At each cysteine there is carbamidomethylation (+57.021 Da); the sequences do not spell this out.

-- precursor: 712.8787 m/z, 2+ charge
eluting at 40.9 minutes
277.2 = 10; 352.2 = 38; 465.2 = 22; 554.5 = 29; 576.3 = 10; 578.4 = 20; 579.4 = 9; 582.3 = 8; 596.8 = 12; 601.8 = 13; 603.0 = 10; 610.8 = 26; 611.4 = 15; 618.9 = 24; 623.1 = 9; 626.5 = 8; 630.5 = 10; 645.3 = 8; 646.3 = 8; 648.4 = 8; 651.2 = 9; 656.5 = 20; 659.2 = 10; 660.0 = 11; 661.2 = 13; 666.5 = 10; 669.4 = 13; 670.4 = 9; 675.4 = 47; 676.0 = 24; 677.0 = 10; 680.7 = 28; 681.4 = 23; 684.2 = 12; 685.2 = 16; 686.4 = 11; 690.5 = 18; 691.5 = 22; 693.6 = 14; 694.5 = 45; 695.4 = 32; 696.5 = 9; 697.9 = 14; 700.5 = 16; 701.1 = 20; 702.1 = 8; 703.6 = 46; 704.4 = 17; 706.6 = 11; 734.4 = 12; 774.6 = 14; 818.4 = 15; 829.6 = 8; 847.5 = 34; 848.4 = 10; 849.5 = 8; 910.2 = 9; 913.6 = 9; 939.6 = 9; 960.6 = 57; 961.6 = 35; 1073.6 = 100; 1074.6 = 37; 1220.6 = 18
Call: IPLDHGTLLIM[+15.9949]EG - 99%
Elemental formula: C63H105N15O20S
Precursor mass error: +3.3 ppm
Explained intensity: 44%
Bond coverage: 8 of 12
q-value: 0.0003
Interpreted peaks:
m/z 1073.6: b10
m/z 960.6: b9
m/z 675.4: b12++
m/z 703.6: precursor-H2O++
m/z 352.2: y3
m/z 1074.6: b10 13C
m/z 961.6: b9 13C
m/z 847.5: b8
m/z 691.5: y6
m/z 465.2: y4
m/z 656.5: y12++
m/z 578.4: y5
m/z 1220.6: b11
m/z 734.4: b7
m/z 848.4: b8 13C
m/z 576.3: b5
m/z 579.4: y5 13C

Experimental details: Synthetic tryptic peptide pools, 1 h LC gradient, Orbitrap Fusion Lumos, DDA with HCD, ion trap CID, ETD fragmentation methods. Recorded for this sample: run type: standard; material: synthetic tryptic peptide pool. Fragmentation = CID. Fragments were measured at unit resolution, so match them within 0.5 m/z. The peptides are synthetic standards.